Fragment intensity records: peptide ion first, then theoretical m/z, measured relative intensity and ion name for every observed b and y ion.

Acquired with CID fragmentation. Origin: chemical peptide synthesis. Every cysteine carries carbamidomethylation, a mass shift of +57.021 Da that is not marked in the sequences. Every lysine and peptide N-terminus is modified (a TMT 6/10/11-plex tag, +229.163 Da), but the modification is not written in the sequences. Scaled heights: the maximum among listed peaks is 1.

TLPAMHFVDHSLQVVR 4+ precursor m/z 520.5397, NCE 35
175.119:0.06 y1
251.161:0.02 y4++
274.187:0.08 y2
307.703:0.03 y5++
318.510:0.02 y8+++
331.218:0.02 b1
351.219:0.03 y6++
373.256:0.31 y3
419.748:0.16 y7++
440.749:1.00 b6++
444.302:0.18 b2
446.242:0.35 y11+++
460.243:0.65 b10+++
477.262:0.18 y8++
489.254:0.48 b11+++
489.922:0.52 y12+++
501.314:0.84 y4
514.283:0.02 b7++
526.796:0.06 y9++
545.952:0.03 y14+++
563.818:0.15 b8++
569.634:0.26 b13+++
583.647:0.03 y15+++
600.330:0.63 y10++
602.657:0.06 b14+++
612.392:0.48 b4
614.398:0.40 y5
621.331:0.82 b9++
635.680:0.02 b15+++
668.860:0.37 y11++
689.861:0.27 b10++
701.430:0.31 y6
733.377:0.11 b11++
734.380:0.11 y12++
743.432:0.69 b5
769.898:0.03 y13++
789.919:0.03 b12++
818.425:0.03 y14++
838.489:0.02 y7
953.516:0.03 y8
1052.585:0.02 y9

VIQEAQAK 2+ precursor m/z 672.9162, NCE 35
323.708:0.01 y4++
329.239:0.57 b1
376.276:0.48 y1
442.323:0.39 b2
447.313:0.37 y2
508.801:0.02 y7++
570.381:0.39 b3
575.371:0.25 y3
646.409:0.65 y4
699.424:0.59 b4
770.461:0.20 b5
775.451:0.38 y5
898.520:0.27 b6
903.510:0.51 y6
969.557:0.31 b7
1016.594:1.00 y7

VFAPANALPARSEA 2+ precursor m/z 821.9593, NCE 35
329.239:0.30 b1
462.231:0.02 y4
476.307:0.41 b2
533.268:0.01 y5
547.344:0.47 b3
548.791:0.09 y11++
584.309:0.04 y12++
630.321:0.28 y6
644.397:0.02 b4
657.844:0.01 y13++
669.398:0.19 b11++
712.914:0.07 b12++
715.434:0.06 b5
743.405:0.10 y7
777.435:0.49 b13++
814.442:0.04 y8
829.477:0.06 b6
900.514:0.22 b7
928.485:0.06 y9
999.522:0.04 y10
1013.598:0.39 b8
1096.575:1.00 y11
1167.612:0.27 y12
1181.688:0.02 b10
1314.680:0.59 y13